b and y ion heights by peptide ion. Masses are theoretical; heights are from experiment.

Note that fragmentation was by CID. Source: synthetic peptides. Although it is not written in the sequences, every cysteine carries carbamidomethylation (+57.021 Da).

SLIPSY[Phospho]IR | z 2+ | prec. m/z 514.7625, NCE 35
201.123	18	b(2)
314.207	36	b(3)
358.162	18	y(5)++
414.704	23	y(6)++
715.317	100	y(5)
828.402	5	y(6)

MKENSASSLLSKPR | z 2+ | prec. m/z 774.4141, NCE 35
272.172	38	y(2)
374.668	19	b(7)++
389.185	25	b(3)
400.267	50	y(3)
444.269	12	y(8)++
474.726	6	b(9)++
479.788	12	y(9)++
487.299	100	y(4)
503.228	12	b(4)
523.304	81	y(10)++
531.268	19	b(10)++
574.784	38	b(11)++
580.325	31	y(11)++
590.260	19	b(5)
600.383	94	y(5)
638.832	12	b(12)++
644.846	75	y(12)++
661.297	69	b(6)
687.358	12	b(13)++
713.467	62	y(6)
748.329	69	b(7)
800.499	56	y(7)
835.361	12	b(8)
887.531	88	y(8)
948.445	12	b(9)
958.568	69	y(9)
1045.600	50	y(10)
1061.530	31	b(10)
1148.562	25	b(11)
1159.643	56	y(11)
1276.657	31	b(12)
1288.686	62	y(12)
1373.709	6	b(13)

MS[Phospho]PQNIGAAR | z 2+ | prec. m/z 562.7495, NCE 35
175.119	6	y(1)
244.153	5	y(5)++
246.156	11	y(2)
299.046	43	b(2)
301.174	3	y(6)++
317.193	8	y(3)
365.204	1	y(7)++
374.215	100	y(4)
413.730	100	y(8)++
487.299	35	y(5)
497.229	16	y(9)++
524.157	21	b(4)
601.342	23	y(6)
638.200	17	b(5)
729.400	8	y(7)
751.284	15	b(6)
808.306	6	b(7)
826.453	81	y(8)
879.343	4	b(8)
950.380	4	b(9)
993.451	2	y(9)

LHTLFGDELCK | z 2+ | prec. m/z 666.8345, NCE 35
251.150	45	b(2)
307.143	5	y(2)
335.190	1	b(6)++
352.198	11	b(3)
420.228	7	y(3)
457.224	1	b(8)++
465.282	6	b(4)
513.766	2	b(9)++
549.270	16	y(4)
593.782	3	b(10)++
610.292	22	y(10)++
612.350	19	b(5)
721.319	34	y(6)
784.399	11	b(7)
868.387	42	y(7)
913.441	4	b(8)
981.471	40	y(8)
1026.526	5	b(9)
1082.519	100	y(9)
1186.556	8	b(10)

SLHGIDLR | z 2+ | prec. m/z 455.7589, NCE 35
175.119	2	y(1)
288.203	100	y(2)
338.182	11	b(3)
355.701	67	y(6)++
395.204	3	b(4)
403.230	3	y(3)
412.243	2	y(7)++
508.288	3	b(5)
516.314	2	y(4)
573.336	26	y(5)
623.315	61	b(6)
710.394	6	y(6)

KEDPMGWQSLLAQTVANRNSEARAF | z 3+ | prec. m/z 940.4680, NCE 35
373.172	50	b(3)
464.262	25	y(4)
668.342	8	y(12)++
767.890	25	y(14)++
824.432	25	y(15)++
844.366	17	b(7)
880.974	17	y(16)++
924.490	50	y(17)++
988.519	83	y(18)++
1081.559	33	y(19)++
1110.069	100	y(20)++
1175.590	25	y(21)++
1178.571	25	b(21)++
1281.630	75	y(23)++
1346.151	58	y(24)++

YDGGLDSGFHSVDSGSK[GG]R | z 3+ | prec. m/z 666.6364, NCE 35
279.098	9	b(2)
324.675	1	y(5)++
336.119	1	b(3)
382.188	2	y(6)++
393.140	3	b(4)
417.257	2	y(2)
504.289	3	y(3)
506.225	4	b(5)
525.220	4	b(10)++
543.768	6	y(9)++
561.310	4	y(4)
568.736	3	b(11)++
617.302	6	y(10)++
618.270	7	b(12)++
621.251	10	b(6)
645.813	15	y(11)++
648.342	20	y(5)
675.784	2	b(13)++
689.329	20	y(12)++
708.284	1	b(7)
719.299	2	b(14)++
746.842	31	y(13)++
747.810	28	b(15)++
763.369	11	y(6)
765.305	3	b(8)
791.326	2	b(16)++
803.384	18	y(14)++
831.895	13	y(15)++
860.406	100	y(16)++
862.438	3	y(7)
912.373	3	b(9)
917.919	18	y(17)++
949.470	3	y(8)
1086.529	1	y(9)